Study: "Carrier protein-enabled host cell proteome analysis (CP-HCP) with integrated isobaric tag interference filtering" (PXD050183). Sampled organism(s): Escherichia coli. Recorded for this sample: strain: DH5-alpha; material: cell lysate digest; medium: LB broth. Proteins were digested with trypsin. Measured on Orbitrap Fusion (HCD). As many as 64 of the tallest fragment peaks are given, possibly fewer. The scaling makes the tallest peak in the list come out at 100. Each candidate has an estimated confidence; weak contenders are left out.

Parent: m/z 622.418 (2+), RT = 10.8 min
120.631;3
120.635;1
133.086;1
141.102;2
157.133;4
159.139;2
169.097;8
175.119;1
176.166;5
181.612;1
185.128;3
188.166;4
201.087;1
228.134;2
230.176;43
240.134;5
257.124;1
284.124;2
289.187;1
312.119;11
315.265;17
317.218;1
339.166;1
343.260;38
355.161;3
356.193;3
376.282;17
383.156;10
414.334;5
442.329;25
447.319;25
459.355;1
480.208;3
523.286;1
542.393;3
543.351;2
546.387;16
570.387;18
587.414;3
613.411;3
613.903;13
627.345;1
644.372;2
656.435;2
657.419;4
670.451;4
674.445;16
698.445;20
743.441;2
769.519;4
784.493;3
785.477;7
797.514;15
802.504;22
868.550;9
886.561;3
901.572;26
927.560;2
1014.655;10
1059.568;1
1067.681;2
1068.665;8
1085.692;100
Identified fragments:
376.282	y1+ +K[+229.1629]
447.319	y2+ +A
546.387	y3+ +V
674.445	y4+ +Q
802.504	y5+ +Q
901.572	y6+ +V
343.260	b1+ +[+229.1629]-L
442.329	b2+ +V
570.387	b3+ +Q
698.445	b4+ +Q
797.514	b5+ +V
868.550	b6+ +A
656.435	y4-H2O+
657.419	y4-NH3+
785.477	y5-NH3+
315.265	a1+
414.334	a2+
542.393	a3+
670.451	a4+
769.519	a5+
613.411	precursor-H2O++
613.903	precursor-NH3++
228.134	int VQ
Sequence: [+229.1629]-LVQQVAK[+229.1629] (0.99)
Mods: a TMT 6/10/11-plex tag on the N-terminus and a TMT 6/10/11-plex tag on K7
Formula: C51[13C]8H104N12[15N]2O14
Calculated monoisotopic mass: 1242.8066 Da
Explained intensity: 54%
Cleavages seen: 6 of 6
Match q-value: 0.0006
Cleavage: one end was not made by the enzyme
Residues whose order the peaks leave open: none